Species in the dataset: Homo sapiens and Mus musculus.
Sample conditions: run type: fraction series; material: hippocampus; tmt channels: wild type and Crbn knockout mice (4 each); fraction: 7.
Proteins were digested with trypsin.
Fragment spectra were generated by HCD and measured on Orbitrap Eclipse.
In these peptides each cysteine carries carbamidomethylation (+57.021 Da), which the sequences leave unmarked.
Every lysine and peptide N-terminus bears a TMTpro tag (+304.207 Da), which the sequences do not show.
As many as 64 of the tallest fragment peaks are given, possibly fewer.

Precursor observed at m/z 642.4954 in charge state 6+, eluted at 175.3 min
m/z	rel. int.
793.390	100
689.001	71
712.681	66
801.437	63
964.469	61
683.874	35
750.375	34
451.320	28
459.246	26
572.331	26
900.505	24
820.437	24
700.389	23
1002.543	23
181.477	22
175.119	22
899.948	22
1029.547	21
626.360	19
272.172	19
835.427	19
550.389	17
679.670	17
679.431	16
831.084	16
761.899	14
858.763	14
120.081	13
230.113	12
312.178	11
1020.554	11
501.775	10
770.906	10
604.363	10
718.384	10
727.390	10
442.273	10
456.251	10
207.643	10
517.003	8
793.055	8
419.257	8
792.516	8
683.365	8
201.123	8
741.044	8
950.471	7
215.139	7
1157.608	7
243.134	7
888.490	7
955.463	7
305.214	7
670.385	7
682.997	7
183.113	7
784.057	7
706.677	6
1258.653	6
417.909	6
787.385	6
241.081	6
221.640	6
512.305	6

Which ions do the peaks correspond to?
imm(F) (120.081); y1 (175.119); int(VT-H2O) (183.113); int(VT) (201.123); int(TL) (215.139); b1^2 (221.640); int(TQ) (230.113); int(IE) (243.134); whole tag (305.214); y2 (312.178); b8^3 (417.909); b1 (442.273); b9^3 (456.251); y3 (459.246); b6^2 (512.305); y4 (572.331); b8^2 (626.360); y5-NH3 (683.365); b9^2 (683.874); b15^3 (689.001); y5 (700.389); b16^3 (712.681); b10-H2O^2 (718.384); b10^2 (727.390); b17^3 (750.375); b11-H2O^2 (761.899); b11^2 (770.906); b18^3 (793.390); y6 (801.437); b19^3 (831.084); b12^2 (835.427); b13^2 (899.948); y7 (900.505); b14-H2O^2 (955.463); b14^2 (964.469); y8 (1029.547); y9 (1157.608); y10 (1258.653)

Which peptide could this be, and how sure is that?
- HLNRPTLDDSSEEEHAIEITTQEVTQLFHR (almost certain)